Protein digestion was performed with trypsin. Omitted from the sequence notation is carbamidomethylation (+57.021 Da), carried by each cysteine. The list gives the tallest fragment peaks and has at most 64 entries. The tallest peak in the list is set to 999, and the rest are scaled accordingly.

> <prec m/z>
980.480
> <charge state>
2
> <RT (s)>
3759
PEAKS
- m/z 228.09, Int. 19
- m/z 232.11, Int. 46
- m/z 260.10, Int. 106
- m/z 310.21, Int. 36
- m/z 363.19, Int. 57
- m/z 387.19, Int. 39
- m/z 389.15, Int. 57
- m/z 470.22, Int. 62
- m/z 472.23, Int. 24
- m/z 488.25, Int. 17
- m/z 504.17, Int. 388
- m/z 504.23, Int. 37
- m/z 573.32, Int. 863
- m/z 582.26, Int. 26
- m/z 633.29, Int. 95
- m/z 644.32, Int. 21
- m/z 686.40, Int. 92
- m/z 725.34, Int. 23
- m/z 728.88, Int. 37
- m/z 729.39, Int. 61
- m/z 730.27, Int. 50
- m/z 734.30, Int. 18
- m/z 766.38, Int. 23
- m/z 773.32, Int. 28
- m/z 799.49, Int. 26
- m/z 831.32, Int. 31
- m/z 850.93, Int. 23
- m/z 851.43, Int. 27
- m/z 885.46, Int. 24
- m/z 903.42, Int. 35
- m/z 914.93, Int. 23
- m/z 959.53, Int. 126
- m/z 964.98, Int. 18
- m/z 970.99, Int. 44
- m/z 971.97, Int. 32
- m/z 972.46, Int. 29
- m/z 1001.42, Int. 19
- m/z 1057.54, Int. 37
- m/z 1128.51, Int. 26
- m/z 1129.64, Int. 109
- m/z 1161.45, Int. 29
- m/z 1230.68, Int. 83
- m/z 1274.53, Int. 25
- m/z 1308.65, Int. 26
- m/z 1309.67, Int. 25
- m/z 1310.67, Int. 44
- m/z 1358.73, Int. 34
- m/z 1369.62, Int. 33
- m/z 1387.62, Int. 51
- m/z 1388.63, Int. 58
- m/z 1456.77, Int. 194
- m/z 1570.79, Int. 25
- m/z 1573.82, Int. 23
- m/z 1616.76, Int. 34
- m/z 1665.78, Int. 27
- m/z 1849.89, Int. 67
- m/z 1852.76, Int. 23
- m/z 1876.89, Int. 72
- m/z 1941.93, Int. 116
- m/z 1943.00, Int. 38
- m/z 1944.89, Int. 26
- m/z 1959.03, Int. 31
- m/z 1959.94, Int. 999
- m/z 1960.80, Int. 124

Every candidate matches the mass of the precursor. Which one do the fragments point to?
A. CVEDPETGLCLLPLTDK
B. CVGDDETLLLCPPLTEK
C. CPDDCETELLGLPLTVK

Choice A (CVEDPETGLCLLPLTDK).

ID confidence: 99%
Annotated peaks: 232.11: a2 | 260.10: b2 | 363.19: y3 | 389.15: b3 | 504.17: b4 | 573.32: y5 | 686.40: y6 | 728.88: y13 2+ | 730.27: b6 | 799.49: y7 | 831.32: b7 | 850.93: y15 2+ | 851.43: y15 2+ M+1 | 959.53: y8 | 971.97: p-NH3 2+ | 1001.42: b9 | 1129.64: y10 | 1161.45: b10 | 1230.68: y11 | 1274.53: b11 | 1369.62: b12-H2O | 1387.62: b12 | 1388.63: b12 M+1 | 1456.77: y13 | 1959.94: p